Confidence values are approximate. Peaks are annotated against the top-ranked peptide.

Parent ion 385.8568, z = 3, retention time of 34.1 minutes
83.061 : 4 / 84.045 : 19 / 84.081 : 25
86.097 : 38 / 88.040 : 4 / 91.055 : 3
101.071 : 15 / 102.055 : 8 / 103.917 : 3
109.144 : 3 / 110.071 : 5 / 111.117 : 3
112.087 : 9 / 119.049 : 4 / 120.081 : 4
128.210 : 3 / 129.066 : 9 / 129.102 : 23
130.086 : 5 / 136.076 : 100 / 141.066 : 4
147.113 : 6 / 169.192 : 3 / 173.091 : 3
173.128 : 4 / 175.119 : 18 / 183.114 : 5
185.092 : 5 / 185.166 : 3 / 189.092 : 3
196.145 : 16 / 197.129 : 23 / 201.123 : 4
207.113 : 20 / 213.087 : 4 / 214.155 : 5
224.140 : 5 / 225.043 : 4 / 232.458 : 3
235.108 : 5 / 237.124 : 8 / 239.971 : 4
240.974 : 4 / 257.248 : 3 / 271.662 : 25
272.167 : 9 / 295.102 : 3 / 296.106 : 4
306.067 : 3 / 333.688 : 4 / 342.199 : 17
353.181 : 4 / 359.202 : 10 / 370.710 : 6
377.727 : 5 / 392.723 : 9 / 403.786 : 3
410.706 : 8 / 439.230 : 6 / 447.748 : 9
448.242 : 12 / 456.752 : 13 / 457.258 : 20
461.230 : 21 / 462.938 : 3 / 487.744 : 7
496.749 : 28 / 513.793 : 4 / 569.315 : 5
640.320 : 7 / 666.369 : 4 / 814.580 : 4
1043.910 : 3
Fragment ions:
Y immonium 136.076
y8²⁺ 496.749
y4²⁺ 271.662
y7²⁺ 461.230
a2 207.113
y1 175.119
R-NH3 immonium 112.087
y6²⁺ 410.706
y5-NH3 640.320
y8-H2O²⁺ 487.744
b2 235.108
D immonium 88.040
What it could be: {"YATYDNRPR": "very strong"}
Modified residues: none
Monoisotopic mass: 1154.5469 Da
Mass error: +1.5 ppm
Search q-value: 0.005
Measured neutral mass: 1154.549 Da
Residues the ladder does not order: Y4-D5, N6-P8

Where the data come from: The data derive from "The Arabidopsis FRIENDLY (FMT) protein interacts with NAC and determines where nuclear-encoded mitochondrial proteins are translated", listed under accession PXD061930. The sample was prepared from Arabidopsis thaliana. The study asks which proteins are near the Arabidopsis FRIENDLY (FMT) protein during translation, using TurboID proximity labelling. Seedlings expressing Turbo-FMT or the Turbo-YFP control were labelled with biotin, with or without prior cycloheximide to block translation. Biotinylated proteins were purified and identified by LC-MS/MS. Conditions of this sample: material: seedlings; time: 8 days growth, 6 h biotin labelling; medium: liquid medium; extract: streptavidin-purified biotinylated proteins, on-bead trypsin digest. Protein digestion was performed with trypsin. The mass spectrometer was Q Exactive Plus.